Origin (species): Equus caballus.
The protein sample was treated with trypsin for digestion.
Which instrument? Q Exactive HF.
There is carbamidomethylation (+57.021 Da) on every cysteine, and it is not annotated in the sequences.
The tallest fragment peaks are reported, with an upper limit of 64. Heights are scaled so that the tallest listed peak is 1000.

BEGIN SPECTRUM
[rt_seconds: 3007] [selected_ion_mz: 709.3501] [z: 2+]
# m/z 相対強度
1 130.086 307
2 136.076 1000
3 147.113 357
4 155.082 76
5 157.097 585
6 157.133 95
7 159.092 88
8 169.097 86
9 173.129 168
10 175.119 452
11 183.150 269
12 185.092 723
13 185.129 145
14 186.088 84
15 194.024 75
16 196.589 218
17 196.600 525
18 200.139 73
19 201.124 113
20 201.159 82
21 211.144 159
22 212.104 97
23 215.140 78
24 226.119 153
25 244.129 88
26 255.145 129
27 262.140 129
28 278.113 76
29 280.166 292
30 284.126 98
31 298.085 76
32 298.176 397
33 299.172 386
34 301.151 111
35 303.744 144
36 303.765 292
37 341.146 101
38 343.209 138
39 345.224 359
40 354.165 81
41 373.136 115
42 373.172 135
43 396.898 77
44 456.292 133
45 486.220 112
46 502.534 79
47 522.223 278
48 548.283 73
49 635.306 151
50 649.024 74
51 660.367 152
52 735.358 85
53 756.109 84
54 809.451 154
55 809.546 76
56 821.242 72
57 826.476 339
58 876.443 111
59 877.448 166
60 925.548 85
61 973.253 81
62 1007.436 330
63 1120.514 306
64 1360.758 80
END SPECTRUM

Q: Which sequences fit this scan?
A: SPLLDQELMEDK, probability 0.99

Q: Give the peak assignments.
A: 147.113 [y1], 262.140 [y2], 522.223 [y4], 635.306 [y5], 1007.436 [y8], 1120.514 [y9], 185.092 [b2], 298.176 [b3], 130.086 [y1-NH3], 244.129 [y2-H2O], 373.172 [y3-H2O], 280.166 [b3-H2O], 157.097 [a2], 373.136 [DQE internal], 486.220 [LDQE internal]
Probable co-eluting peptide: IANLQTDLSDGLR (2+), giving 175.119 [y1], 185.129 [b2], 299.172 [b3], 345.224 [y3], 660.367 [y6], 876.443 [y8]